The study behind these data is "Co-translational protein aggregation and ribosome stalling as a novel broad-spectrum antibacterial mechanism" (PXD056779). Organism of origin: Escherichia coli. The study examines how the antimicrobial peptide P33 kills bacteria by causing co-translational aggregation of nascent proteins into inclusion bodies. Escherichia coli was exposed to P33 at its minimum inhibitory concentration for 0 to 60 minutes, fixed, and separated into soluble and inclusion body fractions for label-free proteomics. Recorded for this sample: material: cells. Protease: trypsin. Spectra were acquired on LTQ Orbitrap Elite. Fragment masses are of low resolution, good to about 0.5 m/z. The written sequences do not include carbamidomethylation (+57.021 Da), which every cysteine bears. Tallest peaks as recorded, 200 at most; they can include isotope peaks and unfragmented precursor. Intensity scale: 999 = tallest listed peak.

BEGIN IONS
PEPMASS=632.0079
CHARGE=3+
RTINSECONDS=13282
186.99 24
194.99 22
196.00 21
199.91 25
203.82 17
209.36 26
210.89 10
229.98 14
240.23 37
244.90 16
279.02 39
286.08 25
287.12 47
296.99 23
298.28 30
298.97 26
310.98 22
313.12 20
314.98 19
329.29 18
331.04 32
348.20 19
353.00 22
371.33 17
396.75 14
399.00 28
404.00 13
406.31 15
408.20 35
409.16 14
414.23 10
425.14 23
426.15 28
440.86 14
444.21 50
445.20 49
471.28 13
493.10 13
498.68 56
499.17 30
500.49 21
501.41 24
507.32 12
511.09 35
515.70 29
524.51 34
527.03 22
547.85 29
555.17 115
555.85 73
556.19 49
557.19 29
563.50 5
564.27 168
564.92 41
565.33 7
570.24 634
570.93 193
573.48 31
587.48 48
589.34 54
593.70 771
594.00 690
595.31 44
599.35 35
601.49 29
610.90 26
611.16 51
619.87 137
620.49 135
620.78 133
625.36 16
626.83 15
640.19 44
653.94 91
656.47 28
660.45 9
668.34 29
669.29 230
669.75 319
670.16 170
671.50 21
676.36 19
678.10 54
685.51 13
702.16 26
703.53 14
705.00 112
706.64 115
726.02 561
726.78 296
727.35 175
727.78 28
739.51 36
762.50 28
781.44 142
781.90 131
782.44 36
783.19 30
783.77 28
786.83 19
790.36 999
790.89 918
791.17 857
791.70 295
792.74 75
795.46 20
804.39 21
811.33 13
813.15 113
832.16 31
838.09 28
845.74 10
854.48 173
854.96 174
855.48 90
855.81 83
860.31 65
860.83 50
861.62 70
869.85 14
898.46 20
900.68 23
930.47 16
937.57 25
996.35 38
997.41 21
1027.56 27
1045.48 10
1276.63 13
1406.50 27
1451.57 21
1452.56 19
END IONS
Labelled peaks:
573.48 y4
619.87 y9^2
669.75 y10^2 +V
790.36 y12^2 +EL
854.96 y13^2 +K
570.24 y13^3
593.70 y14^3 +A
186.99 b2 +DA
656.47 b6
898.46 b8 +EL
781.44 y12-18^2
555.17 y8^2 or y4-18
726.02 y11^2 or b12^2
Top hit: DAKELVELFFEEIRR 99%
Molecular formula: C86H136N22O26 | Monoisotopic mass: 1892.9996 Da | Mass error: +1.2 ppm | Share of listed intensity explained: 33% | Backbone bonds with an ion: 7 of 14 | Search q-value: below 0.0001 | Protein: Integration host factor subunit alpha (ihfA, P0A6X9)